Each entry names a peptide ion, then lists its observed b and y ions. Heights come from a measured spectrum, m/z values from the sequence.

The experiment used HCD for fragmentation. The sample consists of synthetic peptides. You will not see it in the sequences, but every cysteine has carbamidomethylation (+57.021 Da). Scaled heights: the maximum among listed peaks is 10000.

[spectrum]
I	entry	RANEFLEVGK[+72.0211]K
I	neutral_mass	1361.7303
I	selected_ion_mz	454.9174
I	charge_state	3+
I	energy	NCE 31
[147.113, 9614] = y1
[202.629, 120] = y3++
[236.119, 389] = b4++
[252.163, 1219] = y4++
[309.653, 340] = b5++
[316.684, 370] = y5++
[342.188, 4678] = b3
[347.229, 789] = y2
[404.250, 5312] = y3
[430.717, 635] = b7++
[471.231, 10000] = b4
[480.251, 337] = b8++
[503.319, 7920] = y4
[568.303, 857] = y9++
[618.299, 9272] = b5
[632.361, 6943] = y5
[731.383, 3181] = b6
[745.445, 2900] = y6
[860.426, 2250] = b7
[892.514, 58] = y7
[1016.516, 140] = b9

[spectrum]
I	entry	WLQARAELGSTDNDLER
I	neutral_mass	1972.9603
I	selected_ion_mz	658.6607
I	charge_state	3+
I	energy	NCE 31
[175.119, 2452] = y1
[209.126, 31] = y3++
[304.162, 754] = y2
[323.661, 41] = y5++
[328.187, 20] = b5++
[381.175, 25] = y6++
[417.246, 1481] = y3
[431.699, 335] = y7++
[475.215, 612] = y8++
[499.266, 37] = b4
[503.725, 261] = y9++
[532.273, 584] = y4
[560.267, 1727] = y10++
[607.320, 77] = b11++
[624.789, 177] = y11++
[646.315, 1942] = y5
[655.367, 100] = b5
[738.358, 35] = y13++
[761.342, 2263] = y6
[779.368, 22] = b14++
[862.390, 2974] = y7
[900.432, 37] = b16++
[949.422, 3638] = y8
[1006.444, 10000] = y9
[1119.528, 4204] = y10
[1248.570, 39] = y11

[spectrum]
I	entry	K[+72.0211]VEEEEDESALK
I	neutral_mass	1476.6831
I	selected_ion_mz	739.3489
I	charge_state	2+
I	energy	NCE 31
[147.113, 3354] = y1
[260.197, 1216] = y2
[300.192, 4753] = b2
[331.234, 644] = y3
[396.193, 732] = y7++
[418.266, 1272] = y4
[429.234, 1873] = b3
[466.198, 42] = b7++
[547.309, 1316] = y5
[558.277, 917] = b4
[574.235, 562] = b9++
[662.336, 1753] = y6
[791.378, 1677] = y7
[920.421, 2272] = y8
[931.389, 548] = b7
[1049.463, 2356] = y9
[1178.506, 10000] = y10
[1277.574, 1566] = y11

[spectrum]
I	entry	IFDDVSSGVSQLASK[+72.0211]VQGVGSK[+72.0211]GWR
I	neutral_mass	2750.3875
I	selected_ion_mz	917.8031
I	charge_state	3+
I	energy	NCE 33
[175.119, 2554] = y1
[261.160, 1659] = b2
[376.187, 560] = b3
[418.220, 1381] = y3
[491.214, 1072] = b4
[590.282, 768] = b5
[618.336, 764] = y4
[705.368, 1202] = y5
[762.389, 6094] = y6
[821.368, 606] = b8
[861.458, 1417] = y7
[918.479, 10000] = y8
[920.436, 446] = b9
[1046.538, 6406] = y9
[1135.527, 1219] = b11
[1145.606, 3367] = y10
[1248.611, 809] = b12
[1345.722, 894] = y11
[1432.754, 1981] = y12
[1503.791, 981] = y13